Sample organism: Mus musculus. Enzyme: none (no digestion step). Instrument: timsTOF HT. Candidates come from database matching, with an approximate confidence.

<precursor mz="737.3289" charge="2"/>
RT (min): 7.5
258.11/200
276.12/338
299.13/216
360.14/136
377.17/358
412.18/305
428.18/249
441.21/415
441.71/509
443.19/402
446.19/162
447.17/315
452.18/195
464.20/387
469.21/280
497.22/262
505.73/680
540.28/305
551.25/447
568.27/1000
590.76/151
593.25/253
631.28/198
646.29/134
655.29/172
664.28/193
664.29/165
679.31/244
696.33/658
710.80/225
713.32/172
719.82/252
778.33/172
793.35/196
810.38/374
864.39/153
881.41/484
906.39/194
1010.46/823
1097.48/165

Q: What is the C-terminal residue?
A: Glutamate, i.e. E.

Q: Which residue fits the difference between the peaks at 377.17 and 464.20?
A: The observed gap, 87.03, agrees with the residue mass of serine (S), 87.03.

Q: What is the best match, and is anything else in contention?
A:
#1 PAENGVQNAESTQE	secure

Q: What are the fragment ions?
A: 258.11 y2-H2O | 276.12 y2 | 360.14 y3-NH3 | 377.17 y3 | 412.18 b4 | 441.21 a5 | 443.19 internal QNAE | 446.19 y4-H2O | 447.17 y4-NH3 | 452.18 b5-NH3 | 464.20 y4 | 469.21 b5 | 540.28 a6 | 551.25 b6-NH3 | 568.27 b6 | 593.25 y5 | 664.28 y6 | 679.31 b7-NH3 | 696.33 b7 | 778.33 y7 | 793.35 b8-NH3 | 810.38 b8 | 864.39 b9-NH3 | 881.41 b9 | 906.39 y8 | 1010.46 b10 | 1097.48 b11

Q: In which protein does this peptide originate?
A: Pro-MCH (Pmch, P56942), residues 115 to 128.

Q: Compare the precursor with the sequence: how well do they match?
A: m/z (calc) = 737.3262; error = +3.6 ppm.

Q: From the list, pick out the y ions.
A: y2, y3, y4, y5, y6, y7 and y8.

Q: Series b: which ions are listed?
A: b4, b5, b6, b7, b8, b9, b10 and b11.